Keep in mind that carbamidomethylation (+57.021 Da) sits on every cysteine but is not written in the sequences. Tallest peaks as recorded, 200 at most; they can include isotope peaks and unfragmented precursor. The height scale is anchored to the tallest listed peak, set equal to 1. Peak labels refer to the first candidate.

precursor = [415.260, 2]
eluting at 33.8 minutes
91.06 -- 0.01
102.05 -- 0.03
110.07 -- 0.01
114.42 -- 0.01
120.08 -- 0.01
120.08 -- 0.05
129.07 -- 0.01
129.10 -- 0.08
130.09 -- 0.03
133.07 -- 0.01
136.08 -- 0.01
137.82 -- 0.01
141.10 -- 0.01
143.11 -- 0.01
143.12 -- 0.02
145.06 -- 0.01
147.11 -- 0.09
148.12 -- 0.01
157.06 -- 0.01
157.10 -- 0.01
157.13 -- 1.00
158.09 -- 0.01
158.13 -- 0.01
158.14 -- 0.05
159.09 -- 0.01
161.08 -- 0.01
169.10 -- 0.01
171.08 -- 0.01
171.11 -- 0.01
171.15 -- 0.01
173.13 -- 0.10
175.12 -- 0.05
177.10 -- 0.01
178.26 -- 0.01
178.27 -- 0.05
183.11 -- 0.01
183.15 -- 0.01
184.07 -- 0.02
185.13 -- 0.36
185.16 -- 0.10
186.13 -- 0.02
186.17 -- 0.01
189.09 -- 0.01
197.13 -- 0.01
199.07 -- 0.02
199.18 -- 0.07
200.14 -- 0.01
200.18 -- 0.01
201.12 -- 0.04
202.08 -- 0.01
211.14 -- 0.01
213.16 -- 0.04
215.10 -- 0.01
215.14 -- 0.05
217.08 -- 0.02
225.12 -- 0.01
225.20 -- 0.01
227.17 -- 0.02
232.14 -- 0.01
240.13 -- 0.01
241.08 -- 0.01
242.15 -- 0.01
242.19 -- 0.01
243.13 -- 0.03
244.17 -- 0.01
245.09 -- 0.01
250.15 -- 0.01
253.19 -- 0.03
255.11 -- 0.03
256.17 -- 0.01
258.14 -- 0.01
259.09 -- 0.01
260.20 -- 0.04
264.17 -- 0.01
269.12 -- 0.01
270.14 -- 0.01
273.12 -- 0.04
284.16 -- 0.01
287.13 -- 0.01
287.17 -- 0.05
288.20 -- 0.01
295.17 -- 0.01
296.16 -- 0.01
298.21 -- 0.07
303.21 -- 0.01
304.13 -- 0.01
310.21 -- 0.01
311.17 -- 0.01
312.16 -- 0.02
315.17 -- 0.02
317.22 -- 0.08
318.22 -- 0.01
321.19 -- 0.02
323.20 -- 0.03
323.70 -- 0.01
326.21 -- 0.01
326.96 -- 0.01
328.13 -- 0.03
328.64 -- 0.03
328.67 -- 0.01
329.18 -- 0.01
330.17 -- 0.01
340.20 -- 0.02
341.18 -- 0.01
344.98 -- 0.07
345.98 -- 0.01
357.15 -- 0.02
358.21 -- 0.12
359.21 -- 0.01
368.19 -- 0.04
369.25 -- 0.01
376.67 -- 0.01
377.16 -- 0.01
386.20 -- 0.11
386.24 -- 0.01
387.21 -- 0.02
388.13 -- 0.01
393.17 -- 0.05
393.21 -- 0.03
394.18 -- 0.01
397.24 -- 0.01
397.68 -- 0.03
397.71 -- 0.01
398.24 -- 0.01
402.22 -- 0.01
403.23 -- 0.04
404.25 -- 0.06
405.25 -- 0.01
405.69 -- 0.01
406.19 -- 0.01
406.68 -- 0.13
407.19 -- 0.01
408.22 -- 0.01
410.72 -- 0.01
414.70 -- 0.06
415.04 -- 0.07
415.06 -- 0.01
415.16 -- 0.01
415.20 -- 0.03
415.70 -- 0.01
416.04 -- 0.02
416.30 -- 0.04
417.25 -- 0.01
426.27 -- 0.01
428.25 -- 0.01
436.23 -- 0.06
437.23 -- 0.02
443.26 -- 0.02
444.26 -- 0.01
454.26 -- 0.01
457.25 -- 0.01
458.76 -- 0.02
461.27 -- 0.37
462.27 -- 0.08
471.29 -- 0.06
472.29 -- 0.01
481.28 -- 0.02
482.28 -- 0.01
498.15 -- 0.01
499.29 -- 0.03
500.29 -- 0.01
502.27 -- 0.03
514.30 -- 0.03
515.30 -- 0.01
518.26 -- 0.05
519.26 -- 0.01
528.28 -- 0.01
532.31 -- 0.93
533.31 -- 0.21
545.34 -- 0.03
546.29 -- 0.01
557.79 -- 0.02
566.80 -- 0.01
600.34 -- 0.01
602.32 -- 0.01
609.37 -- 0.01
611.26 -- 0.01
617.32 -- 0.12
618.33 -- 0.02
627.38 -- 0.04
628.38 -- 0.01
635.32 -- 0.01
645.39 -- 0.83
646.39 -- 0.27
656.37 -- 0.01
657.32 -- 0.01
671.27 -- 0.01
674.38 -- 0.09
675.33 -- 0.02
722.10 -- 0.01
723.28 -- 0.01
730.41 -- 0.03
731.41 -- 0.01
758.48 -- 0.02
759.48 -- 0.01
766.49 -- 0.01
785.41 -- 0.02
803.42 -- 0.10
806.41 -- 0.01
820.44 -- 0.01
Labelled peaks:
147.11	y1
260.20	y2
317.22	y3
404.25	y4
461.27	y5
532.31	y6
645.39	y7
323.20	y7²⁺
758.48	y8
185.13	b2
298.21	b3
369.25	b4
426.27	b5
129.10	y1-H2O
130.09	y1-NH3
242.19	y2-H2O
386.24	y4-H2O
443.26	y5-H2O
514.30	y6-H2O
258.14	y6-NH3²⁺
627.38	y7-H2O
157.13	a2
129.07	int(AG)
143.12	int(GL-CO)
145.06	int(GS)
171.11	int(GL)
184.07	int(GSG-H2O)
199.18	int(LI-CO)
202.08	int(GSG)
227.17	int(LI)
242.15	int(IAG)
273.12	int(AGSG)
315.17	int(GSGL)
329.18	int(IAGS)
148.12	y1 isotope
158.14	a2 isotope
186.13	b2 isotope
200.18	int(LI-CO) isotope
318.22	y3 isotope
323.70	y7²⁺ isotope
405.25	y4 isotope
444.26	y5-H2O isotope
462.27	y5 isotope
515.30	y6-H2O isotope
533.31	y6 isotope
628.38	y7-H2O isotope
646.39	y7 isotope
759.48	y8 isotope
Proposed peptide: ALIAGSGLK
ID confidence: very strong
Mods: none
Formula: C37H68N10O11
Calculated mass: 828.5069 Da
Matched intensity: 61%
Order not fixed by the main ion series: none

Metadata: Sample details: organism: Papio (baboon). The protease here was trypsin. Spectra from Orbitrap Fusion Lumos, fragmentation method HCD.